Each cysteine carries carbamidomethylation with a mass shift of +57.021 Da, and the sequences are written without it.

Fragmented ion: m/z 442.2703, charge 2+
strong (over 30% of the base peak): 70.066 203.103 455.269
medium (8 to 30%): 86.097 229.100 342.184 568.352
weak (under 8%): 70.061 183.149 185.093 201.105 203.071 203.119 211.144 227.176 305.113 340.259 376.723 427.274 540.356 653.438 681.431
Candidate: IPMILIPS
P(correct): 98%
Elemental formula: C42H74N8O10S; Share of listed intensity explained: 97%; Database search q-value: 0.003; From protein: ATP-dependent 6-phosphofructokinase (PSYICH_LOCUS2601, A0A9P0CLU4); Organism: Psylliodes chrysocephalus; Observed mass: 882.526 Da; Residues the ladder does not order: I1-P2, P7-S8
Peak annotations:
70.066  imm(P)
86.097  imm(L/I)
183.149  a2+
185.093  y2-H2O+
201.105  internal PM-CO
203.103  y2+
211.144  b2+
227.176  internal IL
229.100  internal PM
340.259  internal ILI
342.184  b3+
427.274  a4+
455.269  b4+
540.356  a5+
568.352  b5+
653.438  a6+
681.431  b6+

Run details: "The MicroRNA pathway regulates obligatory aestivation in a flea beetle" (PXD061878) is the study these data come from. Species sampled: Psylliodes chrysocephalus. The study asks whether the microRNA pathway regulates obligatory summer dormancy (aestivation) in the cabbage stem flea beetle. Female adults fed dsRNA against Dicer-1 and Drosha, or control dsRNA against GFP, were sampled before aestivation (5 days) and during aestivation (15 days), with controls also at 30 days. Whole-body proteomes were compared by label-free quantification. Recorded for this sample: material: whole body, adult females (pool of 4). The protease here was trypsin. Spectra from Q Exactive, fragmentation method HCD.